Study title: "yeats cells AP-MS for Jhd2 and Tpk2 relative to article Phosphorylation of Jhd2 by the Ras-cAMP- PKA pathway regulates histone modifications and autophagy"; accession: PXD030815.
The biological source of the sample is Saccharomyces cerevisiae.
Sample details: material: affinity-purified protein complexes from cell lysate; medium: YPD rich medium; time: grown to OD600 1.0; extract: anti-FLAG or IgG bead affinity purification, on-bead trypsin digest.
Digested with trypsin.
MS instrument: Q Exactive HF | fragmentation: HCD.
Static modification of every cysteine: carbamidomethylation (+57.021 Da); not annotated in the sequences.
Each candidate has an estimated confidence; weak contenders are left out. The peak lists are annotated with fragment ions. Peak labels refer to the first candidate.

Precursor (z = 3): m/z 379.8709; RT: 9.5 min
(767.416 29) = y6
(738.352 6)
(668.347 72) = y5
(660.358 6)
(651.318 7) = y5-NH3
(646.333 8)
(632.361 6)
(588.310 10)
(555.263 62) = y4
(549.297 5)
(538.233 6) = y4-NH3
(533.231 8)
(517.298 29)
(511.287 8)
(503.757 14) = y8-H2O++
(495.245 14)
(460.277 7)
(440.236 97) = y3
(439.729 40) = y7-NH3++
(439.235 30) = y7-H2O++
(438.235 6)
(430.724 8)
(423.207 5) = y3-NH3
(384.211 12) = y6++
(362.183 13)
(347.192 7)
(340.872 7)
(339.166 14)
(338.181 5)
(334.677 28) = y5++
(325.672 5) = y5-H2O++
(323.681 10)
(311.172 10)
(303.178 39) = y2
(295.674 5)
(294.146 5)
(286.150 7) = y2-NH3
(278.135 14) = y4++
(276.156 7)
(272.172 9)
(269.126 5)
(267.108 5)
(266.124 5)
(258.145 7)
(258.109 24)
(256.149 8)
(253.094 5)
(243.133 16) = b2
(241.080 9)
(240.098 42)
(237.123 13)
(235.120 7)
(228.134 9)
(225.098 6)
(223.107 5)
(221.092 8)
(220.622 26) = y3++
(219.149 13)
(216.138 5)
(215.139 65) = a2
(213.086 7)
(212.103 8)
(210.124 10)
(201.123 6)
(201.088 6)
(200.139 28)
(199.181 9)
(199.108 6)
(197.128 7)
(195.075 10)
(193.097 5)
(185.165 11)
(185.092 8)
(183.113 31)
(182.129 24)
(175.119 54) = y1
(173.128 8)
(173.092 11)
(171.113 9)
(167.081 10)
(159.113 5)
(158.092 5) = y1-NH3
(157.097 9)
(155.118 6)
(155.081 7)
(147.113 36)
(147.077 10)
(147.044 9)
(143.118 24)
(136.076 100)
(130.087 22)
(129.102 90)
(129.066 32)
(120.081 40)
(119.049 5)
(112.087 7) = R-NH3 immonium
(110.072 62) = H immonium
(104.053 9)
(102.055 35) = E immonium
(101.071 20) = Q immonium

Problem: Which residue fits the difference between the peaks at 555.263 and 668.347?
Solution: Peak-to-peak difference 113.084; matches leucine or isoleucine (L/I), residue mass 113.084.

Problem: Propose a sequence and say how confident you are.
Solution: LEQVLDHQR [0.99]

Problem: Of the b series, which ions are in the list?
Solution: b2.

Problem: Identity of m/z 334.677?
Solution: m/z 334.677 is labelled y5++, which refers to the last 5 residues (LDHQR), charge 2+.